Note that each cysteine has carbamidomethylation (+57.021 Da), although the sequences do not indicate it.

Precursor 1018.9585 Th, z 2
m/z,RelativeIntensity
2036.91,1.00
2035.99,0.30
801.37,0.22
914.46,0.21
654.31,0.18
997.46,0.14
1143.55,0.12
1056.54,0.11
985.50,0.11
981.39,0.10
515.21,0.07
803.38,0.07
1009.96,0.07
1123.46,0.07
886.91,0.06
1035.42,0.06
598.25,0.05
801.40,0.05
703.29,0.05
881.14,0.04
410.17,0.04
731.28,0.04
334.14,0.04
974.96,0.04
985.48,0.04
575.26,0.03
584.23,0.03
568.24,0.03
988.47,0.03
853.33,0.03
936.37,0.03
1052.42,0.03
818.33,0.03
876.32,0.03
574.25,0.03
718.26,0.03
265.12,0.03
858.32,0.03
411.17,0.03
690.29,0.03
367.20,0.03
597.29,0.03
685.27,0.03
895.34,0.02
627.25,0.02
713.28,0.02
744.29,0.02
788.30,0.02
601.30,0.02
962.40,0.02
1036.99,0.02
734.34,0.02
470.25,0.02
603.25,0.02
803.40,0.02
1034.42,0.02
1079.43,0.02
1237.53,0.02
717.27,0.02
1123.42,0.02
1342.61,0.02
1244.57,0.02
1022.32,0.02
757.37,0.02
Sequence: YTYSSEYSAALFGETYGK
Posterior probability: 99%
Could also be: none close
PTMs: none
Molecular formula: C94H129N19O32
Precursor error: -1.3 ppm
Cleavages seen: 11 of 17
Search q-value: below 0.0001
Observed mass: 2035.902 Da
Peak assignments:
p: 2036.91
y7: 801.37
y8: 914.46
y6: 654.31
y11: 1143.55
y10: 1056.54
y9: 985.50
b8: 981.39
b4: 515.21
p-18^2+: 1009.96
b10: 1123.46
y16^2+: 886.91
a6: 703.29
b3-18: 410.17
b6: 731.28
internal FGE: 334.14
b5-18: 584.23
b9: 1052.42
b2: 265.12
y3: 367.20
y5: 597.29
b6-18: 713.28
b9-18: 1034.42

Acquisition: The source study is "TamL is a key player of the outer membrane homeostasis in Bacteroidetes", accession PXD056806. The sample originates from Flavobacterium johnsoniae. Sample conditions: medium: CYE medium. Protease for the digest: trypsin. Analysis was carried out on timsTOF Pro.